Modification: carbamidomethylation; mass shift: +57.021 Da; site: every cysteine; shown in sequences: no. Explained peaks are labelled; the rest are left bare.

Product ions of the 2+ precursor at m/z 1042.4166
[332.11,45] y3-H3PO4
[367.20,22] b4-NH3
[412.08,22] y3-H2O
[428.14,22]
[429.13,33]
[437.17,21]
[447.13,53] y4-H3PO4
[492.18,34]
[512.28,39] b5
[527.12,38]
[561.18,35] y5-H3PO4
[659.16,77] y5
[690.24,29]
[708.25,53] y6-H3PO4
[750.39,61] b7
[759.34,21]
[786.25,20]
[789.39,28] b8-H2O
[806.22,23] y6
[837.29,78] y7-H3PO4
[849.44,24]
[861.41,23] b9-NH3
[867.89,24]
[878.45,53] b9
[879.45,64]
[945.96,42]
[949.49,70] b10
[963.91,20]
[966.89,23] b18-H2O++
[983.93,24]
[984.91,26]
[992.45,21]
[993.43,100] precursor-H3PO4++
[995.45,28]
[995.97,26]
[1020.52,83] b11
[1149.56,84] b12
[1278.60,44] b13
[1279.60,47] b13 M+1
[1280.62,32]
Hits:
#1 NGVIQHTGAAAEEFNDDT[Phospho]D, probability 99%
Mods: phosphorylation on T18 | Chemical formula: C82H123N24O38P | Calculated mass: 2082.8168 Da | Precursor mass error: +0.9 ppm | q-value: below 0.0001 | Residues the ladder does not order: N1-Q5, H6-T7, G8-A9, N15-D19

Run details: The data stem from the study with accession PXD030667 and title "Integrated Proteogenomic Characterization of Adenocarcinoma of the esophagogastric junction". The sample material stems from Homo sapiens. The protease here was trypsin. The peptides were measured on autoflex.